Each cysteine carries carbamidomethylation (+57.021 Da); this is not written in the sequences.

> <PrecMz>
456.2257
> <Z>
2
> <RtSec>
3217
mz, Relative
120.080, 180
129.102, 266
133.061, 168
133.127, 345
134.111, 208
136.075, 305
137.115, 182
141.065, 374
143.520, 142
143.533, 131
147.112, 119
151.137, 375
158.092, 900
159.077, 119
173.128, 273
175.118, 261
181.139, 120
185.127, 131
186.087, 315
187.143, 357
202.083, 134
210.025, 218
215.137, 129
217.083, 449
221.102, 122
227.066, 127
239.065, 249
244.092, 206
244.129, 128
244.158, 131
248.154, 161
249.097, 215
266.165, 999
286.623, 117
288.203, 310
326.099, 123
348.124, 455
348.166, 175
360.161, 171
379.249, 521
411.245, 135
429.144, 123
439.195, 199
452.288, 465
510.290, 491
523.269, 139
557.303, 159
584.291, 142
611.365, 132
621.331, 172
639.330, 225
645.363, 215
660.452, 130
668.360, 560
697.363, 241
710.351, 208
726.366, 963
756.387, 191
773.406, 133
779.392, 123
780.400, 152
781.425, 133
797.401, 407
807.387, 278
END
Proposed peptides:
- NASEMIDK(+4.03) (confidence 99%)
Calculated monoisotopic mass: 910.4368 Da; Precursor error: +0.1 ppm; Intensity explained: 40%; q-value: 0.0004; Protein: ATP synthase F(1) complex subunit gamma, mitochondrial (ATP5F1C, P36542); Position in protein: 263-270; Species: Homo sapiens; Observed mass: 910.437 Da
Assigned peaks: y1 at 151.137, y2 at 266.165, y3 at 379.249, y4 at 510.290, y5 at 639.330, y6 at 726.366, y7 at 797.401, b2 at 186.087, y1-H2O at 133.127, y1-NH3 at 134.111, y2-H2O at 248.154, y7-H2O at 779.392, a2 at 158.092, int. SEM at 348.124, int. MID at 360.161

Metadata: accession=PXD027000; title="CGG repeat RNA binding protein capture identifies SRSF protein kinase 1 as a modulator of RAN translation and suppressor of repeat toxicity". Sample source (organism): Homo sapiens. Recorded for this sample: strain: HEK293T; material: cells; extract: FLAG pull-down of PP7-tagged RNA. The digesting enzyme was trypsin. MS/MS on Orbitrap Fusion, fragmentation by HCD.